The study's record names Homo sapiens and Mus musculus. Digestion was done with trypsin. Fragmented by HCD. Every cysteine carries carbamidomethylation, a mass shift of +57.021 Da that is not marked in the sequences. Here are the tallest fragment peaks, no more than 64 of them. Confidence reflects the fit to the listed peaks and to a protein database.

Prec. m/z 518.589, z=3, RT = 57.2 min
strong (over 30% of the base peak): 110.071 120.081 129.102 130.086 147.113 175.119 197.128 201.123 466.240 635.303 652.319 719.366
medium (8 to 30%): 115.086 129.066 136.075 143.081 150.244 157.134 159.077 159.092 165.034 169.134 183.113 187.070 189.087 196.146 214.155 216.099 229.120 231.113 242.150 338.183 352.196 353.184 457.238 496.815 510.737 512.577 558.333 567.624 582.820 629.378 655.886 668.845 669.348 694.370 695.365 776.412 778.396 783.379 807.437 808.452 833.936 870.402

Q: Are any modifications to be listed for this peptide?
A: The answer is no.

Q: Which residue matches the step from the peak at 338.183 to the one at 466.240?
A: The residue matching the gap of 128.057 is glutamine (Q), residue mass 128.059.

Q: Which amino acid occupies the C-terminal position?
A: R (arginine).

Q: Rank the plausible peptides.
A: AASQVLNSMWQYR (prob. 99%)

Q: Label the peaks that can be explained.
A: a2 115.086; immonium Y 136.075; b2 143.081; immonium W 159.092; y1 175.119; y2 338.183; b5 457.238; y3 466.240; y4 652.319

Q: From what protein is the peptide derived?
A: Catenin delta-2 (CTNND2, Q9UQB3, Homo sapiens), residues 1008 to 1020; number of other genes with the same peptide: 1.